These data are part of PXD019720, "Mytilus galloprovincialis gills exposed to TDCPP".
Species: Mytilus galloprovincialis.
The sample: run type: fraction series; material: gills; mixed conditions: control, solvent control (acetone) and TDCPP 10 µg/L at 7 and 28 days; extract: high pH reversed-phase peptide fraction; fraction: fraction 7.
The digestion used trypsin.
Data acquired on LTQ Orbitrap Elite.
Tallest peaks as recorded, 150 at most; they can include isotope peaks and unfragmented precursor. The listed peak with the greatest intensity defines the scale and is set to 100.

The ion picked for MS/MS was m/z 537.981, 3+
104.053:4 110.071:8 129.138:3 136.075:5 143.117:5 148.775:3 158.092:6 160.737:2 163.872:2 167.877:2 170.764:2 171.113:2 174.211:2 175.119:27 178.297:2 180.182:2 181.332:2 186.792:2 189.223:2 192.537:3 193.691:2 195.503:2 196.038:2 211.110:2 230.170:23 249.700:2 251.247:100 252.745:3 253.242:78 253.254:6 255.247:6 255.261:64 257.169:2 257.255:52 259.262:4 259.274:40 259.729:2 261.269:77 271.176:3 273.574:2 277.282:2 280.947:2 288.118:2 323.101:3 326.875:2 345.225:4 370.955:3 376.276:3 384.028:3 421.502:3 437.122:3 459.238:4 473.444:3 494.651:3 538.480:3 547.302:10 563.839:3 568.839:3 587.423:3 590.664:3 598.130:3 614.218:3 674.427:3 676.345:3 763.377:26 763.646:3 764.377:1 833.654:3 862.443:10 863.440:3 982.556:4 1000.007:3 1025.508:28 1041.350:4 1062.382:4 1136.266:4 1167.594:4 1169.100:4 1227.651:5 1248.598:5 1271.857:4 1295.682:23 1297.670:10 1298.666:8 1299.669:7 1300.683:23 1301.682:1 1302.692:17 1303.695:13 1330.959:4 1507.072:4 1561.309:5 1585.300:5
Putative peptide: (+229.16)-K(+229.16)YVSEAMGLR
Estimated confidence: 0.99
Molecular formula: C66[13C]8H124N16[15N]2O19S | Monoisotopic mass: 1610.9220 Da | Explained intensity: 19% | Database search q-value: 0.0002 | Neutral mass: 1610.921 Da | Order taken from the database: G8-L9
Ions assigned: 175.119 y1 +R | 345.225 y3 +GL | 547.302 y5 +AM | 676.345 y6 +E | 763.377 y7 +S | 862.443 y8 +V | 1025.508 y9 +Y | 587.423 b1 +(+229.16)-K(+229.16) | 568.839 b6^2 | 158.092 y1-NH3 | 271.176 y2-NH3 | 459.238 y4-NH3 | 104.053 imm. M | 136.075 imm. Y | 230.170 whole tag | 129.138 reporter ion | 764.377 y7+i | 863.440 y8+i